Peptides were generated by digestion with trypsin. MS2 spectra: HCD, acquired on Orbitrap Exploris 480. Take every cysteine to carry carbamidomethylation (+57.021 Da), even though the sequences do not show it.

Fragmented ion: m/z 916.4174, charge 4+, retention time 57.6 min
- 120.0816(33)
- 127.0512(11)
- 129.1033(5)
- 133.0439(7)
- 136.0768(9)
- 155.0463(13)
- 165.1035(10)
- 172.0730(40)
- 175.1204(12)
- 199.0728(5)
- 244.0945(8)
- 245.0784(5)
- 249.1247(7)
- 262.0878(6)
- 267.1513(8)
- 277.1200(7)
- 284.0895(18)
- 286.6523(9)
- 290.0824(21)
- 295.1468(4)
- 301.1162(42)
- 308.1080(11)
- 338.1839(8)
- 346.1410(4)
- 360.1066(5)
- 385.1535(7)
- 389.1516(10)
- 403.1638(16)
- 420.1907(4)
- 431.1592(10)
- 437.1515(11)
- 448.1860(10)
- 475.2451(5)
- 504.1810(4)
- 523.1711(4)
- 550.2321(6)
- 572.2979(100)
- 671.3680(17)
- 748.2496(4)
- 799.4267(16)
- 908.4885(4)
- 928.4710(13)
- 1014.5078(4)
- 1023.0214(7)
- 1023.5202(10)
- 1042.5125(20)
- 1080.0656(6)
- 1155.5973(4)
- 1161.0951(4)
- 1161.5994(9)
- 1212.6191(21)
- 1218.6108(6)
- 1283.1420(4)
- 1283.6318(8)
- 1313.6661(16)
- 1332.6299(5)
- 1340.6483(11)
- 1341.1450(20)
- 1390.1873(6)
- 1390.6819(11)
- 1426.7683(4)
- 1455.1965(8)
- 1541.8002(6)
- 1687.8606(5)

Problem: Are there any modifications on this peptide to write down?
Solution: Nope.

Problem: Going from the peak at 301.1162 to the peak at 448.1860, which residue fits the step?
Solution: The match is phenylalanine (F): gap 147.0698, residue mass 147.0684.

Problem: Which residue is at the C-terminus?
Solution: Arginine (R)

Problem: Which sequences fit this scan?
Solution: GNEFFCEVDEDYINDKFNLTGLNEQVPHYR [0.99]

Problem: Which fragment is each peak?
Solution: imm F at 120.0816 | imm C(cam) at 133.0439 | imm Y at 136.0768 | b2-NH3 at 155.0463 | b2 at 172.0730 | y1 at 175.1204 | internal-NE at 244.0945 | internal-DE at 245.0784 | internal-EF-CO at 249.1247 | internal-CE-CO at 262.0878 | internal-FF-CO at 267.1513 | internal-EF at 277.1200 | b3-NH3 at 284.0895 | y4(2+) at 286.6523 | internal-CE at 290.0824 | internal-FF at 295.1468 | b3 at 301.1162 | internal-FC at 308.1080 | y2 at 338.1839 | internal-DED at 360.1066 | internal-CEV at 389.1516 | a4 at 420.1907 | b4-NH3 at 431.1592 | internal-FCE at 437.1515 | b4 at 448.1860 | y3 at 475.2451 | internal-CEVD at 504.1810 | internal-DEDY at 523.1711 | y4 at 572.2979 | y5 at 671.3680 | y6 at 799.4267 | y15(2+) at 908.4885 | y7 at 928.4710 | y17-NH3(2+) at 1014.5078 | y17(2+) at 1023.0214 | y17(2+) M+1 at 1023.5202 | y8 at 1042.5125 | y9 at 1155.5973 | y19(2+) at 1161.0951 | y19(2+) M+1 at 1161.5994 | y10 at 1212.6191 | y20(2+) at 1218.6108 | y21(2+) at 1283.1420 | y11 at 1313.6661 | y22(2+) at 1340.6483 | y22(2+) M+1 at 1341.1450 | y23(2+) at 1390.1873 | y23(2+) M+1 at 1390.6819 | y14 at 1687.8606

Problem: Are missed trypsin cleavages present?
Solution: Yes: after K16 (1 in all).

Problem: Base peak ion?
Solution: For m/z 572.2979, the assignment is y4: the last 4 residues (PHYR), charge 1+.